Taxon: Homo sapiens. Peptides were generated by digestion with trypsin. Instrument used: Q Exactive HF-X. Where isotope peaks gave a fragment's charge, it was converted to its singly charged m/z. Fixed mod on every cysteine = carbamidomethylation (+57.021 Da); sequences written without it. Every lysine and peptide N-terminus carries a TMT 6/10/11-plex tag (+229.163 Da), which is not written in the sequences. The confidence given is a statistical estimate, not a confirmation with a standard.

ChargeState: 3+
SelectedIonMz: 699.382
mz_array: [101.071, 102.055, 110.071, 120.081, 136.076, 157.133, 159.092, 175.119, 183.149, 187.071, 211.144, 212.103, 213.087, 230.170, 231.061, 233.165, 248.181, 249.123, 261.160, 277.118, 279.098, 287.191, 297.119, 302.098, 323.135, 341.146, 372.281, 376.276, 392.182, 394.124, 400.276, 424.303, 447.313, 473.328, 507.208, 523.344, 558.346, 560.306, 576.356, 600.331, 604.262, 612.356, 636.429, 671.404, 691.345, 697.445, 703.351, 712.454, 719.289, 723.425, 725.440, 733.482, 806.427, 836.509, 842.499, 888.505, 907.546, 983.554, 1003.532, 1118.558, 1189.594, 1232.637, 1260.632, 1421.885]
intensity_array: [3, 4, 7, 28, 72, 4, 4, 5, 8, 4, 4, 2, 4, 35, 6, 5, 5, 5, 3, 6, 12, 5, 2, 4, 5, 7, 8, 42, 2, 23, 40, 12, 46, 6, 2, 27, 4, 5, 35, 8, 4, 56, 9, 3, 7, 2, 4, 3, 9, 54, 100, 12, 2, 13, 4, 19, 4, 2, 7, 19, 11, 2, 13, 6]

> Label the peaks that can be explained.
y_1 +K (376.276), y_2 +A (447.313), y_3 +E (576.356), y_4 +F (723.425), y_5 +I (836.509), y_6 +A (907.546), b_1 +G (287.191), b_2 +I (400.276), b_4 +PD (612.356), b_5 +L (725.440), b_6 +Y (888.505), b_7 +D (1003.532), b_8 +D (1118.558), b_9 +A (1189.594), b_10 +A (1260.632), y_3-18 (558.346), a_2 (372.281), a_5 (697.445), a_10 (1232.637), IP-28 internal (183.149), DA internal (187.071), IP internal (211.144), PD internal (213.087), DD internal (231.061), IF-28 internal (233.165), FE-28 internal (249.123), IF internal (261.160), FE internal (277.118), YD internal (279.098), DDA internal (302.098), DLY internal (392.182), YDD internal (394.124), DLYD internal (507.208), PDLYD internal (604.262), PDLYDD internal (719.289), imm E (102.055), imm F (120.081), imm Y (136.076), cleaved tag (230.170)

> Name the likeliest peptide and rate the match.
GIPDLYDDAAIFEAK
How sure: 0.99
Next best: none

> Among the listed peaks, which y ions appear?
y1, y2, y3, y4, y5 and y6.

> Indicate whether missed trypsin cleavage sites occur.
No missed sites.